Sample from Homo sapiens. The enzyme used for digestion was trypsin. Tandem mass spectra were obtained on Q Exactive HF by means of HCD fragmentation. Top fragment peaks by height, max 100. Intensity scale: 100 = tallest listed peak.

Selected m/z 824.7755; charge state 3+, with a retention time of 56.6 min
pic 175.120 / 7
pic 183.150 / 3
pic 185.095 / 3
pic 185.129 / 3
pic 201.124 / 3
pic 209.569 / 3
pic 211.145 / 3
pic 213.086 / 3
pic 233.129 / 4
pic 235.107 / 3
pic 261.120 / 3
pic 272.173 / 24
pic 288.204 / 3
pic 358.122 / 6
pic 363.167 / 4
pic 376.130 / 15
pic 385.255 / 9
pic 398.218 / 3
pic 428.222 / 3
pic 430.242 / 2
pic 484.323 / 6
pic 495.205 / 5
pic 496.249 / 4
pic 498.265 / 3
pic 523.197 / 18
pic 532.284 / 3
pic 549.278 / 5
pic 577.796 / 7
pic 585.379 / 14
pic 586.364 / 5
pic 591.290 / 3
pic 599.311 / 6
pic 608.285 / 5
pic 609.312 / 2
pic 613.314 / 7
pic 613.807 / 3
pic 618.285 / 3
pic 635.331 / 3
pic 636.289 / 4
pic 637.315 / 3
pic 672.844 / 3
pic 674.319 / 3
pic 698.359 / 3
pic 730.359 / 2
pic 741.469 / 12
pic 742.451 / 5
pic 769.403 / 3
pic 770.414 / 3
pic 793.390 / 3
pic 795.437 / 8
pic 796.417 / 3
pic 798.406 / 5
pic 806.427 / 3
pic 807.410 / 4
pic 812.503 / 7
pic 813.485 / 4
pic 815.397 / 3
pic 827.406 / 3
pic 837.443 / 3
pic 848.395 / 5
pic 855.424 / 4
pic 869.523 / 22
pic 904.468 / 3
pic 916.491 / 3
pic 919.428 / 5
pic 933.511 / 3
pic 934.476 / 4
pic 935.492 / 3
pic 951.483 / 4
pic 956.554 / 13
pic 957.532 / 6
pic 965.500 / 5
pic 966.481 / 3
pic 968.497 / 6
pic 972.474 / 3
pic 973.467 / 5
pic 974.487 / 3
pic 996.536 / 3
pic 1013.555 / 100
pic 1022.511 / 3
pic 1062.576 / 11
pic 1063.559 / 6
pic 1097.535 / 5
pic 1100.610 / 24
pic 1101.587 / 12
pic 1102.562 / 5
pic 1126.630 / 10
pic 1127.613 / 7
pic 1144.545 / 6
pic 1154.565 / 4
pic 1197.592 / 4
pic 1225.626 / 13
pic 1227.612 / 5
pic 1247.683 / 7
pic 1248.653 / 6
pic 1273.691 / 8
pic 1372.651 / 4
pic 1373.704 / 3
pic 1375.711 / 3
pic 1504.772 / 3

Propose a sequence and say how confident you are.
YPSLSLHGIEGAFSGSGAK[Formyl]TVIPR (90%)

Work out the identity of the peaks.
  175.120 y1
  272.173 y2
  385.255 y3
  484.323 y4
  585.379 y5
  741.469 y6
  812.503 y7
  869.523 y8
  956.554 y9
  1013.555 y10
  1100.610 y11
  1247.683 y12
  1375.711 y14
  1504.772 y15
  770.414 y23+++
  261.120 b2
  798.406 b7
  855.424 b8
  428.222 b8++
  549.278 b10++
  1154.565 b11
  577.796 b11++
  1225.626 b12
  613.314 b12++
  730.359 b14++
  996.536 y10-NH3
  793.390 b16-H2O++
  233.129 a2
  183.150 internal IP-CO
  201.124 internal SL
  211.145 internal IP
  235.107 internal FS
  363.167 internal GAFS